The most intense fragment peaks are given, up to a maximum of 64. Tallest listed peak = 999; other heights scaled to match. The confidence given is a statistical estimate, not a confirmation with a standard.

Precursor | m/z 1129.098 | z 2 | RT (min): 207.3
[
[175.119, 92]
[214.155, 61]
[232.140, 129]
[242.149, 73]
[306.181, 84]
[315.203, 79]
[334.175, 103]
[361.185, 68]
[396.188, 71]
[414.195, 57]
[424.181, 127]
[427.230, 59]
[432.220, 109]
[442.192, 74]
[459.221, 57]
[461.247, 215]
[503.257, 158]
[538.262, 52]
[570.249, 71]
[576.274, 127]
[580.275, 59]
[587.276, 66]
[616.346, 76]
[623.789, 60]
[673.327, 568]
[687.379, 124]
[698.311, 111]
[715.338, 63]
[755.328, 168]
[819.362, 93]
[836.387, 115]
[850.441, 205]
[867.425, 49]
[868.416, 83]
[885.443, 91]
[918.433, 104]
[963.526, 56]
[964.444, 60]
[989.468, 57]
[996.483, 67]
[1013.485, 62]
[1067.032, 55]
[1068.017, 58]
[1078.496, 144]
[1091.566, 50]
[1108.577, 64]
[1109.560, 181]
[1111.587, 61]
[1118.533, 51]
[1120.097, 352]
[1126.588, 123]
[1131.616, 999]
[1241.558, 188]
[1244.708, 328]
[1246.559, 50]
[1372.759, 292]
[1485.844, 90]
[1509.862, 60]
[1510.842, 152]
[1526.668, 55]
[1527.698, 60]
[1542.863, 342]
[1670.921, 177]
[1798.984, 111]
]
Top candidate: QGSSVQQGLQLPAIYALAAEGR
Posterior probability: 99%
Modifications: none
Elemental formula: C98H161N29O32
Theoretical neutral mass: 2256.1862 Da
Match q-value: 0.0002
Observed mass: 2256.181 Da
What each peak is:
mz,ion
175.119,y1
214.155,int. LQ-CO
232.140,y2
242.149,int. LQ
361.185,y3
427.230,int. QQGL
432.220,y4
442.192,b5-NH3
459.221,b5
503.257,y5
570.249,b6-NH3
587.276,b6
616.346,y6
687.379,y7
698.311,b7-NH3
715.338,b7
755.328,b8-NH3
850.441,y8
867.425,b9-H2O
868.416,b9-NH3
885.443,b9
963.526,y9
996.483,b10-NH3
1108.577,b11-H2O
1109.560,b11-NH3
1120.097,parent-H2O++
1126.588,b11
1131.616,y11
1244.708,y12
1372.759,y13
1485.844,y14
1542.863,y15
1670.921,y16
1798.984,y17

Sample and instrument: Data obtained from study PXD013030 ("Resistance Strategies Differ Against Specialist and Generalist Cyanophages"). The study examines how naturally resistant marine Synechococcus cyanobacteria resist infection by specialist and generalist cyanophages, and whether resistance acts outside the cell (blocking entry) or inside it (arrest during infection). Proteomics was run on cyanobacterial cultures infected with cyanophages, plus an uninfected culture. The digesting enzyme was trypsin. MS instrument: Q Exactive | fragmentation: HCD.